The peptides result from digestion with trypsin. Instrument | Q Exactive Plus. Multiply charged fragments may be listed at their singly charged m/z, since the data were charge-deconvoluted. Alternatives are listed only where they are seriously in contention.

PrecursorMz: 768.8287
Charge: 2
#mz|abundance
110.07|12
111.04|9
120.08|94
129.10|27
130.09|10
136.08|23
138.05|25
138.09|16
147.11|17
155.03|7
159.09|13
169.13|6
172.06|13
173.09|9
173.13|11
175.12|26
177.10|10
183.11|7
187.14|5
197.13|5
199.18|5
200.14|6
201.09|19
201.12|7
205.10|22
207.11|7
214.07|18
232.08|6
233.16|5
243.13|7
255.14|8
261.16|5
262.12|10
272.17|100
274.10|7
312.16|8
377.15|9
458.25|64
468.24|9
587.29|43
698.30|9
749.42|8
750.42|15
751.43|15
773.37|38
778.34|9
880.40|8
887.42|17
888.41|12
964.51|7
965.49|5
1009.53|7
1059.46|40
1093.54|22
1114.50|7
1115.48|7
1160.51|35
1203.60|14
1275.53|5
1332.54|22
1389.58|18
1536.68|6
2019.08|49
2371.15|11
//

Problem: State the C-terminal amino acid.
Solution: Arginine (R)

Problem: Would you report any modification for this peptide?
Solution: Reportable modification: yes; carbamidomethylation on D6.

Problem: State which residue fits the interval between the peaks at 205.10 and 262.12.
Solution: A residue mass of 57.02, that of glycine (G), matches the observed gap of 57.02.

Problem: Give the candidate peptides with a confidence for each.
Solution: FGGDTD(cam)NWEWPR
Conf.: probable

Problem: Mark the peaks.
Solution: 272.17 is y2, 120.08 is imm F, 458.25 is y3, 587.29 is y4, 1059.46 is y7, 773.37 is y5, 1160.51 is y8, 175.12 is y1, 205.10 is b2, 1332.54 is y10, 1389.58 is y11, 887.42 is y6, 159.09 is imm W, 262.12 is b3, 177.10 is a2, 377.15 is b4, 255.14 is y2-NH3, 274.10 is internal-TD(cam), 1275.53 is y9

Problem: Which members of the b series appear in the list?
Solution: b2, b3 and b4.

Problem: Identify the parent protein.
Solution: Dipeptidyl-peptidase (SAMN05444388_103407, A0A1M5LBB3), residues 205 to 216; the same sequence is also encoded elsewhere (other genes: 1).